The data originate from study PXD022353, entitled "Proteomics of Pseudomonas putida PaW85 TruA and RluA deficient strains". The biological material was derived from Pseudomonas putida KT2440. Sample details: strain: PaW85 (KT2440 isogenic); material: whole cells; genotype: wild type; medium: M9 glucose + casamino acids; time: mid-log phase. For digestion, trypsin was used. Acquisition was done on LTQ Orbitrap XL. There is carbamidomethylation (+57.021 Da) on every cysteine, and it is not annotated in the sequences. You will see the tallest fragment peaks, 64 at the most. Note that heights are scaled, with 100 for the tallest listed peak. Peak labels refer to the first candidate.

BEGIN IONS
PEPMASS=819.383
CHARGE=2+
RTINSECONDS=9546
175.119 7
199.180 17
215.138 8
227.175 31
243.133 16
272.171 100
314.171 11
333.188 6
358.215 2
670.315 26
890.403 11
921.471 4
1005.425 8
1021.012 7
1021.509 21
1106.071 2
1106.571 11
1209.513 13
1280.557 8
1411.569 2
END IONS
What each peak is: 175.119 -> y1 +R | 272.171 -> y2 +P | 670.315 -> y6 | 890.403 -> y8 +GY | 1005.425 -> y9 +D | 1209.513 -> y11 +GF | 1280.557 -> y12 +A | 227.175 -> b2 +IL | 358.215 -> b3 +M | 199.180 -> a2
Interpretation: ILMAGFDGYPGEDPR [very high]
Molecular formula: C73H108N18O23S | Calculated mass: 1636.7555 Da | Bonds covered: 8 of 14 | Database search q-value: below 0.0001 | Protein: Aldolase/synthase (PP_1791, Q88LY5) | Organism: Pseudomonas putida | Residues whose order the peaks leave open: G5-F6, G8-Y9, P10-D13